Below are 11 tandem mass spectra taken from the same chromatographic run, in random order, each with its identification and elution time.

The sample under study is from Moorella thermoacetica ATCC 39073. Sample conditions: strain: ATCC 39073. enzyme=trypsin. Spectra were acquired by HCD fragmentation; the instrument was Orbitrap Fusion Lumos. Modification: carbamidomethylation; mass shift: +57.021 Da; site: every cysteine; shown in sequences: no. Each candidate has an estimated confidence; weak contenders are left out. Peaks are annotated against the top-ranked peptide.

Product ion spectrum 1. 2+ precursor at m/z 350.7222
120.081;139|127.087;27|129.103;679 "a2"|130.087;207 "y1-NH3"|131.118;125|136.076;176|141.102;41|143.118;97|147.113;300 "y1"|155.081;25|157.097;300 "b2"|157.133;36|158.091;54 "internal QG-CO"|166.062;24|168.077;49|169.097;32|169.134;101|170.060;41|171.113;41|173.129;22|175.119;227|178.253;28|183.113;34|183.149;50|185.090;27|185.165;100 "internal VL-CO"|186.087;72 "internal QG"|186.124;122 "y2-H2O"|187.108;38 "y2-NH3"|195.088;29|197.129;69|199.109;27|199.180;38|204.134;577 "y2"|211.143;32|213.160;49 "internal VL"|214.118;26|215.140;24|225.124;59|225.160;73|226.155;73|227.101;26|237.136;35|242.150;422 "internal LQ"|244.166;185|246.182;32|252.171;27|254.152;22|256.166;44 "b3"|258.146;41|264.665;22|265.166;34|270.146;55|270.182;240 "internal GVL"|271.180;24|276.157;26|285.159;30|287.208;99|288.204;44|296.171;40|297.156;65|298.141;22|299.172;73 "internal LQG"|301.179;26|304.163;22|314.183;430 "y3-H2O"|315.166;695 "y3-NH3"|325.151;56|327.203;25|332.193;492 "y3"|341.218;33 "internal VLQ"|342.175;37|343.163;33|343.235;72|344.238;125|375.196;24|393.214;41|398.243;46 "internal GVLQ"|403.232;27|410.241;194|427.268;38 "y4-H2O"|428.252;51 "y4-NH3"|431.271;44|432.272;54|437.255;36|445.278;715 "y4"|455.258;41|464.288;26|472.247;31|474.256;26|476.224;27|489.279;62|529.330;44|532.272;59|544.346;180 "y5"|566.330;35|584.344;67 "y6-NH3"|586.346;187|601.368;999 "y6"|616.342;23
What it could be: {"VGVLQGK": "near certain"}
RT (min): 16.2

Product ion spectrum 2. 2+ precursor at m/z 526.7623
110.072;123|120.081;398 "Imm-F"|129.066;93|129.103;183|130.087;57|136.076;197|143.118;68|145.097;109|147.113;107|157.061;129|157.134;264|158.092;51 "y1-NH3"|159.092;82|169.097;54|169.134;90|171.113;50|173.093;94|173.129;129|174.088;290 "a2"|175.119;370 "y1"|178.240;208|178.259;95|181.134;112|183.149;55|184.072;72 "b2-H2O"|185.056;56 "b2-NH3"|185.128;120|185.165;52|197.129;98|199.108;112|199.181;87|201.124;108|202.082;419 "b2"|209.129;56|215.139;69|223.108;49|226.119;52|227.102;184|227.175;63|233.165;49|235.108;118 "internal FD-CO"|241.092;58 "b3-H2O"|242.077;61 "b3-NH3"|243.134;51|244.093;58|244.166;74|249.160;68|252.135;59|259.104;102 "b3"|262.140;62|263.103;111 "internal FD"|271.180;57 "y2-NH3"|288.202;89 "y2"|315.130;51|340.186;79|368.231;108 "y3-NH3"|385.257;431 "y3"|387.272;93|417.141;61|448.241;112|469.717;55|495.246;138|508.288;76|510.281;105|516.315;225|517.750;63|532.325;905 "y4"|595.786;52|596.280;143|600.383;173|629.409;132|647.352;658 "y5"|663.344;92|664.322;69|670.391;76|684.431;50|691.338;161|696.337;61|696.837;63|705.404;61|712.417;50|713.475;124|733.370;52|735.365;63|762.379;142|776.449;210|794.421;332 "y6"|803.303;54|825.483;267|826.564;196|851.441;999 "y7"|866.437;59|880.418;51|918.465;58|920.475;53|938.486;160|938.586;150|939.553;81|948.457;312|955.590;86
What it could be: {"NSGFDFPLR": "near certain"}
RT (min): 70.1

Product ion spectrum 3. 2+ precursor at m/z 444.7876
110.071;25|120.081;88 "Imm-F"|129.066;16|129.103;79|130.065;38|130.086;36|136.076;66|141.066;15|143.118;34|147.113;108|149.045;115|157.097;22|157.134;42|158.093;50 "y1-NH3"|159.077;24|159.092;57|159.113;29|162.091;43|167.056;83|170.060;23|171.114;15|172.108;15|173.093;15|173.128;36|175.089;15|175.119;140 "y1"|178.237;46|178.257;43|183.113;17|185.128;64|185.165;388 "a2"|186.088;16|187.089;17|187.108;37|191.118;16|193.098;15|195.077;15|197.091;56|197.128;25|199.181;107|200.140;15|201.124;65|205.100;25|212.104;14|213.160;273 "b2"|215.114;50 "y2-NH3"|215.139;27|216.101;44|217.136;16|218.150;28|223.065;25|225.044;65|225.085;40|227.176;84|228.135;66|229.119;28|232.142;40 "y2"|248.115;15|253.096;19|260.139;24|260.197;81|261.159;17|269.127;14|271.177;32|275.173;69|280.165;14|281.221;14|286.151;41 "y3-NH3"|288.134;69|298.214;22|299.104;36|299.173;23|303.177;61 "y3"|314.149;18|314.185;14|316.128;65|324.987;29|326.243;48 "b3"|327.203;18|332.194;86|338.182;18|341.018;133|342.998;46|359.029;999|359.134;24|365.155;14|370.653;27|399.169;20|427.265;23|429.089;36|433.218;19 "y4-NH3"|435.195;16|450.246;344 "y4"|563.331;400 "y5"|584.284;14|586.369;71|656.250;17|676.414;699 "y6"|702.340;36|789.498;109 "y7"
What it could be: {"VLLLFAGR": "near certain"}
RT (min): 77.4

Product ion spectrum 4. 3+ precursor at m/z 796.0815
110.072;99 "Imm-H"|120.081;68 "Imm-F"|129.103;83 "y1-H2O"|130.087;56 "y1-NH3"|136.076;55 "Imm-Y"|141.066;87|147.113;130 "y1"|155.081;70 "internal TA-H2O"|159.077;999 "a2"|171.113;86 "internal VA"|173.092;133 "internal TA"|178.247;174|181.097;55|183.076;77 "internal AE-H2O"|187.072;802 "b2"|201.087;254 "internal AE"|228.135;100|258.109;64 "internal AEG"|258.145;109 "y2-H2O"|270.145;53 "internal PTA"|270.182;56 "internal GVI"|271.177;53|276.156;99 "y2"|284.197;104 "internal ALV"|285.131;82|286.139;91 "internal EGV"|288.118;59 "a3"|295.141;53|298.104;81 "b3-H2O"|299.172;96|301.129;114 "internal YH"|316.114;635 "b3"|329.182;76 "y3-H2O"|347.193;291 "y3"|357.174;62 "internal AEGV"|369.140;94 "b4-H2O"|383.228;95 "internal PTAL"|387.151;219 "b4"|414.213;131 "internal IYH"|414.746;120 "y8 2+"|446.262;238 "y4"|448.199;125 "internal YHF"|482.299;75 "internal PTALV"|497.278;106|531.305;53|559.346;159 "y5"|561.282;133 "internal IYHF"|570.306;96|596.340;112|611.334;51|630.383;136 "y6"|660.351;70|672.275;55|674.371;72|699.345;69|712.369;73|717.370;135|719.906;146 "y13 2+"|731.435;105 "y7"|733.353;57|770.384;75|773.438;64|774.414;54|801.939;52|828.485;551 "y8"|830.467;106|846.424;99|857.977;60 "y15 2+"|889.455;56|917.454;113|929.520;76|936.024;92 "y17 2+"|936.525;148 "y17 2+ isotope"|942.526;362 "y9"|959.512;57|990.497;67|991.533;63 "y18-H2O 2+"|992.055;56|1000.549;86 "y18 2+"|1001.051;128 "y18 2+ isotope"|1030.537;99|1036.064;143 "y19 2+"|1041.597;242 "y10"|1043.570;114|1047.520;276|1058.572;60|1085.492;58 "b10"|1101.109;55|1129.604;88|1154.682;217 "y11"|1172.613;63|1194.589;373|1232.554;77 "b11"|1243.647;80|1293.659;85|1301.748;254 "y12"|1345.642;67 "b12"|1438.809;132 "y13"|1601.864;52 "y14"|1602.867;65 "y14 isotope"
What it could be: {"DAEAEGVIYHFLVNPTALVAEK": "near certain"}
RT (min): 106.1

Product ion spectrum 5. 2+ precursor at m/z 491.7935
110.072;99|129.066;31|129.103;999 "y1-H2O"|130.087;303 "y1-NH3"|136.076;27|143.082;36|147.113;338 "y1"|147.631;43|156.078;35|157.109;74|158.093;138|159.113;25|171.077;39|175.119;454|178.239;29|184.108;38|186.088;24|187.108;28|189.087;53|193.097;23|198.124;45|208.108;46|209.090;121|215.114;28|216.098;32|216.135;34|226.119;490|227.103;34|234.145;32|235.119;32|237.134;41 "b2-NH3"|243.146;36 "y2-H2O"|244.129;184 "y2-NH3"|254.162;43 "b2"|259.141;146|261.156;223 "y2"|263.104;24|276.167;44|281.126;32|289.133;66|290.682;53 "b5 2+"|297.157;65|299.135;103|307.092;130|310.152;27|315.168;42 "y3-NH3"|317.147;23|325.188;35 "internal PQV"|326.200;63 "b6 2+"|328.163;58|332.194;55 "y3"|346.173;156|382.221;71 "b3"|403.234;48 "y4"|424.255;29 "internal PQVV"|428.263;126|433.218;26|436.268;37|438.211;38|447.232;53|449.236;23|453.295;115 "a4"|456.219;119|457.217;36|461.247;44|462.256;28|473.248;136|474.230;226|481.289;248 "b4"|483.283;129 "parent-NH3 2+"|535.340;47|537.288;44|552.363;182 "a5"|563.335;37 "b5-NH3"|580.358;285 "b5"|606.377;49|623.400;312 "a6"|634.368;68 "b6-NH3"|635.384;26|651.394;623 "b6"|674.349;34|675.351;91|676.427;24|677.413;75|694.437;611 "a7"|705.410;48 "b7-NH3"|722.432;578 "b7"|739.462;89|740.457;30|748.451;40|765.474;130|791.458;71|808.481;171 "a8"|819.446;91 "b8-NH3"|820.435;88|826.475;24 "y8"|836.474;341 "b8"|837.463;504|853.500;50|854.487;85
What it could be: {"RPQVVAANK": "near certain"}
RT (min): 10.4

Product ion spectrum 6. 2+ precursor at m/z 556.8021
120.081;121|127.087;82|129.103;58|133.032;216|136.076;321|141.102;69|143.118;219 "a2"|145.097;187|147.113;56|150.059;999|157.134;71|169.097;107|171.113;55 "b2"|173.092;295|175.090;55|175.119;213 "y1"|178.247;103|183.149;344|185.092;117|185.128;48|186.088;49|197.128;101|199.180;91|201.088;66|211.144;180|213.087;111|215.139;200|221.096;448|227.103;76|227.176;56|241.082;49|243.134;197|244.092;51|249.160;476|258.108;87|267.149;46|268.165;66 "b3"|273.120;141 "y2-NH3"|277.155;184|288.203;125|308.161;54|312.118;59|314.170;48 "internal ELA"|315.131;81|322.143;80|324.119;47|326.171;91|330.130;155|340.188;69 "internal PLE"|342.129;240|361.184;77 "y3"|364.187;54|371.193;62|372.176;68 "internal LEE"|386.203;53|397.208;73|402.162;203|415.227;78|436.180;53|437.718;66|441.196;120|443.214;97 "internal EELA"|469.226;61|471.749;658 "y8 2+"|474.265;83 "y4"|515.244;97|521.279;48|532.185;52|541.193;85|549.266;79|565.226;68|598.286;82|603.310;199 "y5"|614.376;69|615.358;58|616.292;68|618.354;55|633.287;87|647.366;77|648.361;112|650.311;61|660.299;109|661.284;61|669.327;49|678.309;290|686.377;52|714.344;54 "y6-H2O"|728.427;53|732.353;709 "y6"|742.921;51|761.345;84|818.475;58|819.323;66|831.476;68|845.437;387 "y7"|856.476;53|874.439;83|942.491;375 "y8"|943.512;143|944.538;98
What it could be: {"GIPLEELADR": "near certain"}
RT (min): 67.0

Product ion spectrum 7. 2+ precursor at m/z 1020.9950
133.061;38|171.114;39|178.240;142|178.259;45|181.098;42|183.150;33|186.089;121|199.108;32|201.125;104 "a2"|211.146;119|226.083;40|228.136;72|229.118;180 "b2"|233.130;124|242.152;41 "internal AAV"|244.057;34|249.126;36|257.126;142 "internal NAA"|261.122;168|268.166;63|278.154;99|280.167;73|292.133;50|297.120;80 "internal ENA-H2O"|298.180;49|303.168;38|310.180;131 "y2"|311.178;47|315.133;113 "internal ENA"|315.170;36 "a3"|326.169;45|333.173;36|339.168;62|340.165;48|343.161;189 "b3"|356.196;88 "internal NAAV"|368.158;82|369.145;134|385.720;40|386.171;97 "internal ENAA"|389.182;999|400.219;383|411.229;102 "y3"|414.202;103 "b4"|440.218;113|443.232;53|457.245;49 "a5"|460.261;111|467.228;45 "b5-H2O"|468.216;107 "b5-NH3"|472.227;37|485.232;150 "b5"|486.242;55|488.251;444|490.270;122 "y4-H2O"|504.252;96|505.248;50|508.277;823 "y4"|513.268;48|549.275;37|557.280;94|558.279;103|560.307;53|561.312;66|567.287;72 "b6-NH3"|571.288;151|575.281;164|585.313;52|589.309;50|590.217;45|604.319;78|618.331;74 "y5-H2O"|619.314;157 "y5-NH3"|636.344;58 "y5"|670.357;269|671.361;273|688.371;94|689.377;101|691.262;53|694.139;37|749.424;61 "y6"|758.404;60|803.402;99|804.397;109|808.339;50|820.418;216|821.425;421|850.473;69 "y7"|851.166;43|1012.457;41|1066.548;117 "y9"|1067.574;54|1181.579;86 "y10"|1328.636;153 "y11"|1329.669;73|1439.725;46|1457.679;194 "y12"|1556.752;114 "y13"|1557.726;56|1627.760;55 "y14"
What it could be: {"VENAAVEFDSETLQPTYK": "near certain"}
RT (min): 71.0

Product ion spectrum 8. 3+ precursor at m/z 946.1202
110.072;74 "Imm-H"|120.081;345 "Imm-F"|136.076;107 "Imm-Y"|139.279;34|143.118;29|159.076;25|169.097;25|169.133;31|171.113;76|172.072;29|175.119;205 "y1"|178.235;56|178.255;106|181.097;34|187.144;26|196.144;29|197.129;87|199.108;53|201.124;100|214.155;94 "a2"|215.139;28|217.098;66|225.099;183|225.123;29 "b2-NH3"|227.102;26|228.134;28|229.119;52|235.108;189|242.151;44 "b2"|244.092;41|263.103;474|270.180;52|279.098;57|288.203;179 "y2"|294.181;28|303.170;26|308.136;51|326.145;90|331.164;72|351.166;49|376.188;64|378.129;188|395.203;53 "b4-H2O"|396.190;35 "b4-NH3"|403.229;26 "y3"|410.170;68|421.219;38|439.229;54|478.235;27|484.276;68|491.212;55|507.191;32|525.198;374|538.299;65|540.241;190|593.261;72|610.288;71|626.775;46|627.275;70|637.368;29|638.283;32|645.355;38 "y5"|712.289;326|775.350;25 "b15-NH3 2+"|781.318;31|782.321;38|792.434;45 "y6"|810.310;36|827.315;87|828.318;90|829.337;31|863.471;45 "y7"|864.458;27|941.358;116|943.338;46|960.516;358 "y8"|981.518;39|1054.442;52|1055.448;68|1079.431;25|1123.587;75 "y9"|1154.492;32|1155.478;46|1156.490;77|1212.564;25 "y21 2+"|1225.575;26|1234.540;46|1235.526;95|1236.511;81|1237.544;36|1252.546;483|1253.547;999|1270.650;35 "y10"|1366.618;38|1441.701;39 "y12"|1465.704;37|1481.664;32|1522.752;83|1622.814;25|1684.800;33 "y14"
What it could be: {"QLGNPEGATHFNEGNFYPAFLEDLR": "near certain"}
RT (min): 103.6

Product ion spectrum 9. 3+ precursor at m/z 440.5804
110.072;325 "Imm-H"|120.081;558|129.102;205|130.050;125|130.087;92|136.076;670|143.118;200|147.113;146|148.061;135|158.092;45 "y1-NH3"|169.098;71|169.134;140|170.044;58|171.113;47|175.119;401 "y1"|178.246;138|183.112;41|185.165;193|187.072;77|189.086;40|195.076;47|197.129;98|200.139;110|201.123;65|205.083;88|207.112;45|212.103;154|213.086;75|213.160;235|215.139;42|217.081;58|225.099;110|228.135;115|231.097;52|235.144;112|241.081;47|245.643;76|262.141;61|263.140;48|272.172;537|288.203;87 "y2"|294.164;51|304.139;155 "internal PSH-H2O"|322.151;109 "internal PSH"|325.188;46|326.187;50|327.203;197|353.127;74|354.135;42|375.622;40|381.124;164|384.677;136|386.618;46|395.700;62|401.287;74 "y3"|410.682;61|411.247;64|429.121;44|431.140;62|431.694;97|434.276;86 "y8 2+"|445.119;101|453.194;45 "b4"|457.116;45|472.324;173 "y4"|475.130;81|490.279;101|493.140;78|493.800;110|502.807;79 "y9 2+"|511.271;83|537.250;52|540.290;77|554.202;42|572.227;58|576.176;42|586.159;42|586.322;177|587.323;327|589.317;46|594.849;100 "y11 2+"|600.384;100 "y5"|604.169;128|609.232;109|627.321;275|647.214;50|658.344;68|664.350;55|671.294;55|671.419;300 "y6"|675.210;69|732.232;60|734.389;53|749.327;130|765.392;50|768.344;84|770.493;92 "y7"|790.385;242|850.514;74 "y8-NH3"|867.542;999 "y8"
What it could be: {"MPSHPVAQALIR": "near certain"}
RT (min): 33.4

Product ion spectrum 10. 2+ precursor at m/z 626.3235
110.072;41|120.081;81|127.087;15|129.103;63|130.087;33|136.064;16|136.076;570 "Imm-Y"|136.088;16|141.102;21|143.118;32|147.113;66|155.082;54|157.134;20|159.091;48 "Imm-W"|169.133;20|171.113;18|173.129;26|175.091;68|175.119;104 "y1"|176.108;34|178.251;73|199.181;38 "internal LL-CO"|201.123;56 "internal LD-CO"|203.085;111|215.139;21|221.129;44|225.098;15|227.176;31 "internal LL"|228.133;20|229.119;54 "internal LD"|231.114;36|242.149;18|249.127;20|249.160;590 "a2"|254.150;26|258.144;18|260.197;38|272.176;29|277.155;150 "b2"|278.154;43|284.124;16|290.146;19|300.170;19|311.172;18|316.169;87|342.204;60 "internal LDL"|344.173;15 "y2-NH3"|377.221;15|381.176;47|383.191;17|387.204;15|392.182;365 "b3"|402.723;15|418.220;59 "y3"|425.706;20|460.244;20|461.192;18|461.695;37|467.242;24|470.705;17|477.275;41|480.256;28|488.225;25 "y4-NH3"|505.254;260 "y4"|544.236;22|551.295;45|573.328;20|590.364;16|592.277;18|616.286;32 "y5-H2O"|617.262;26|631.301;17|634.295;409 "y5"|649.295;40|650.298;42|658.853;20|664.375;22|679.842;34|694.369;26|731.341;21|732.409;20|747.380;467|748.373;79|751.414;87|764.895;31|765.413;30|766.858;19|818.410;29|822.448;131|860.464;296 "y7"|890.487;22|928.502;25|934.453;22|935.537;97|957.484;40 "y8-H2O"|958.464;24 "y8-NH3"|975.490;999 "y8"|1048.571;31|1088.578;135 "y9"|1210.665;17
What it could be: {"YLDLLESGWR": "near certain"}
Likely interfering peptide: MAILASIAFGTR/2 at m/z 625.85, with b2 203.085, b3 316.169, y4 480.256, y5 551.295, y6 664.375, y7 751.414, y8 822.448, y9 935.537
RT (min): 93.6

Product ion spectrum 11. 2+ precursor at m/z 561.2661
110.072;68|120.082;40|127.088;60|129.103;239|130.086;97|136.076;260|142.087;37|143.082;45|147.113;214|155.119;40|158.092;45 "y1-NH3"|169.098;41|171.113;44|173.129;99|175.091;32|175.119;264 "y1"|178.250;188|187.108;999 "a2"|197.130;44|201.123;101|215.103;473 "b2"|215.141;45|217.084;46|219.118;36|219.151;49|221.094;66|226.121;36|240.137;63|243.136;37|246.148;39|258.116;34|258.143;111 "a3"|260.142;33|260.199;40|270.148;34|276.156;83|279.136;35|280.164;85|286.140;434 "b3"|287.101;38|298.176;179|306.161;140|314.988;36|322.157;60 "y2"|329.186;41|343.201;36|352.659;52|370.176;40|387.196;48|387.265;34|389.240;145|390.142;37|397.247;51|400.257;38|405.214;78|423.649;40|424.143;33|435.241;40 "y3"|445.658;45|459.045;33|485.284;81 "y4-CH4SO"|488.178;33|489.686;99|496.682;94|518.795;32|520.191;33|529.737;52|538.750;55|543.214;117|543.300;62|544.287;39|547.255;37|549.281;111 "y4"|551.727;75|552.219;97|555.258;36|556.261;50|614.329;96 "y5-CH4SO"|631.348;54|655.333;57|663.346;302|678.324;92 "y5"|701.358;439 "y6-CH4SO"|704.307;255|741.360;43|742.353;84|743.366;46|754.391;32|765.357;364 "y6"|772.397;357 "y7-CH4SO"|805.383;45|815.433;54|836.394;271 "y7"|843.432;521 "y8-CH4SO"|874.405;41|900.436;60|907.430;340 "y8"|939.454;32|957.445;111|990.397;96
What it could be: {"DVAASENIM[Oxidation]R": "near certain"}
RT (min): 21.5